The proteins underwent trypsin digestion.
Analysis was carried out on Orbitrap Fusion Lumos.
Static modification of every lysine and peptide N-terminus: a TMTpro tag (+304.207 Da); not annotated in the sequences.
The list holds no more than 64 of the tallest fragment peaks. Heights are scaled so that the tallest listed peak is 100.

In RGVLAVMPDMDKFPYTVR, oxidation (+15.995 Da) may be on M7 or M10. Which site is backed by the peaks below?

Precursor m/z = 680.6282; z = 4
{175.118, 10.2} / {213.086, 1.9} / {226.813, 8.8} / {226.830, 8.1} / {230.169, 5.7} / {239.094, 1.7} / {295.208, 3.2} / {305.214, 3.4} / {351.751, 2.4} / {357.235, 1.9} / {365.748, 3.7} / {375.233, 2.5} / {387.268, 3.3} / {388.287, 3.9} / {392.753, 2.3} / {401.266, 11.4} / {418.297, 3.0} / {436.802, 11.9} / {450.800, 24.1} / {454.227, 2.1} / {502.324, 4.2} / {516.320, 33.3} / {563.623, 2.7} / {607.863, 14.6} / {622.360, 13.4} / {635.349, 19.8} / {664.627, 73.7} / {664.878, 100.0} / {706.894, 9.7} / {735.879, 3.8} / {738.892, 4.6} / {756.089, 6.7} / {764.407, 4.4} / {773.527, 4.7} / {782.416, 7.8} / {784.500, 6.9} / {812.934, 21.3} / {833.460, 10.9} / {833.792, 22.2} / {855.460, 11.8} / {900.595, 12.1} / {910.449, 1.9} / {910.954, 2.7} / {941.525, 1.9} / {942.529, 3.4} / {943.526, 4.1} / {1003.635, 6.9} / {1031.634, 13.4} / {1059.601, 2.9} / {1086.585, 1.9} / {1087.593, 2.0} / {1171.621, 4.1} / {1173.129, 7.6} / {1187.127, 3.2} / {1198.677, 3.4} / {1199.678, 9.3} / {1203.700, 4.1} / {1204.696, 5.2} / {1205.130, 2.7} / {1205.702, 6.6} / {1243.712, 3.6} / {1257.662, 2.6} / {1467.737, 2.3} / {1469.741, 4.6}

The signal assigned to b7 2+ at 516.320, b9 2+ at 622.360 and b7 at 1031.634 is compatible with M10 and not with M7. Site: M10. Peptide: RGVLAVMPDM[Oxidation]DKFPYTVR.

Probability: 0.99
Peaks accounted for: precursor-CH4SO 4+ iso1 664.878; precursor-CH4SO 4+ 664.627; b7 2+ 516.320; b6 2+ 450.800; y5 635.349; y7 2+ 607.863; b7 1031.634; b9 2+ 622.360; b6 900.595; b5 2+ 401.266; y1 175.118; y9-CH4SO 2+ 706.894; y6 782.416; b15 2+ 1173.129; a7 1003.635; b5-NH3 784.500; y9 2+ 738.892; y6-H2O 764.407; b4 2+ 365.748; b9 1243.712; tag ion 305.214; y11 3+ 563.623; y12 2+ iso1 910.954; y3 375.233; b5-NH3 2+ 392.753; b4-NH3 2+ 357.235; y12 2+ 910.449